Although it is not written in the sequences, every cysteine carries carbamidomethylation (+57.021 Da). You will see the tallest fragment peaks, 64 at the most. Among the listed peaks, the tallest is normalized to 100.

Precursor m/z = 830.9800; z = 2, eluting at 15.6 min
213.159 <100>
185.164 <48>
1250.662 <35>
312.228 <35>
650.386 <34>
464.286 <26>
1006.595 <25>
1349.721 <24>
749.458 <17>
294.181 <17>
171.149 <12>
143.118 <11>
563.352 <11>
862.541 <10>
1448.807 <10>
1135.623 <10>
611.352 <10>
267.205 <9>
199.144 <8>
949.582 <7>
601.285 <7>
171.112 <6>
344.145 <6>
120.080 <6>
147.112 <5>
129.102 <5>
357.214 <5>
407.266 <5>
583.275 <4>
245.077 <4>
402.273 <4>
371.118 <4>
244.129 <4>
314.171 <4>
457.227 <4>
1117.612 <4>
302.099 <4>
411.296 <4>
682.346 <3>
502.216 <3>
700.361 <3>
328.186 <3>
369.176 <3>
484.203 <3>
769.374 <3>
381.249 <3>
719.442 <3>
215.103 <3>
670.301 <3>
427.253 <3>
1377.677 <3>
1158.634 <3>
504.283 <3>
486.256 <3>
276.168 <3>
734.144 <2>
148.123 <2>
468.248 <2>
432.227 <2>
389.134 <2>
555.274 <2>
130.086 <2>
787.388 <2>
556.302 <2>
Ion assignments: y1 at 147.112; y2 at 294.181; y3 at 407.266; y4 at 464.286; y5 at 563.352; y6 at 650.386; y7 at 749.458; y8 at 862.541; y9 at 949.582; y10 at 1006.595; y11 at 1135.623; y12 at 1250.662; y13 at 1349.721; y14 at 1448.807; b2 at 213.159; b3 at 312.228; b4 at 411.296; y1-18 at 129.102; y1-17 at 130.086; y2-18 at 276.168; y11-18 at 1117.612; a2 at 185.164; int(GI-28) at 143.118; int(GI) at 171.112; int(VV-28) at 171.149; int(VV) at 199.144; int(VD) at 215.103; int(SVG) at 244.129; int(DE) at 245.077; int(DEG) at 302.099; int(VVD) at 314.171; int(VDE) at 344.145; int(GSLV) at 357.214; int(LVVD) at 427.253; imm(F) at 120.080
Shortlist:
* VLVVDEGSLVSVGIFK: confident, 99%
Elemental formula: C77H129N17O23
Calculated mass: 1659.9447 Da
Error: +0.4 ppm
Bond coverage: 14 of 15
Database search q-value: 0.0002
Residues whose order the peaks leave open: V1-L2

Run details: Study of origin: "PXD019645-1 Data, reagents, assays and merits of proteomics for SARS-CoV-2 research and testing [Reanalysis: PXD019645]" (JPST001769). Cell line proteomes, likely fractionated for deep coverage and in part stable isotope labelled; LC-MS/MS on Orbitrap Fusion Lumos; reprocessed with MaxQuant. The peptides result from digestion with trypsin. Tandem mass spectra were obtained on Orbitrap Fusion Lumos.